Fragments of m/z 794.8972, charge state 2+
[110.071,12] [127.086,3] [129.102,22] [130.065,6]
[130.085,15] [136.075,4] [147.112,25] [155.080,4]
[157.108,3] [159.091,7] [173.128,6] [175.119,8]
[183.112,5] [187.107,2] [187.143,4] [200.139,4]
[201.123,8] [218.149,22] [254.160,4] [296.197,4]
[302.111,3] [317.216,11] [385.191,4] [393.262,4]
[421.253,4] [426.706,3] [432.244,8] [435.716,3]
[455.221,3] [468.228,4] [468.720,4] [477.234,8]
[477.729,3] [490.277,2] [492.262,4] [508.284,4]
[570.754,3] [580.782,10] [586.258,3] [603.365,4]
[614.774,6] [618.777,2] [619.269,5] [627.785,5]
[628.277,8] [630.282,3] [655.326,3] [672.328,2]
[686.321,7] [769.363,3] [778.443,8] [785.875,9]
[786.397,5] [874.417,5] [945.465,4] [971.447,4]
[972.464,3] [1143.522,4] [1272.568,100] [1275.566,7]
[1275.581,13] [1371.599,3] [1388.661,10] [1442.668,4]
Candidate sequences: unidentified
Observed mass: 1587.780 Da

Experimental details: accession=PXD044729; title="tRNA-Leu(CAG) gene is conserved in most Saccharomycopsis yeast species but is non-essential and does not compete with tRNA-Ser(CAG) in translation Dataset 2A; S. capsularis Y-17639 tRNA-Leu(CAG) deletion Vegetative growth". The sample was taken from Saccharomycopsis capsularis. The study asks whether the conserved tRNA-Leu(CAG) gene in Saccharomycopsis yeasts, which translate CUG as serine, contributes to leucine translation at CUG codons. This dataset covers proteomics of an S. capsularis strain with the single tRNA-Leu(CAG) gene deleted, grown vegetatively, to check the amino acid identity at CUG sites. Conditions of this sample: strain: NRRL Y-17639; genotype: tRNA-Leu(CAG) deletion; material: cells; medium: YPD agar; time: 3 days vegetative growth. The enzyme used for digestion was trypsin. Note that the instrument was Q Exactive. These are deconvoluted peaks, so an ion of higher charge, the precursor included, can appear at its 1+ m/z.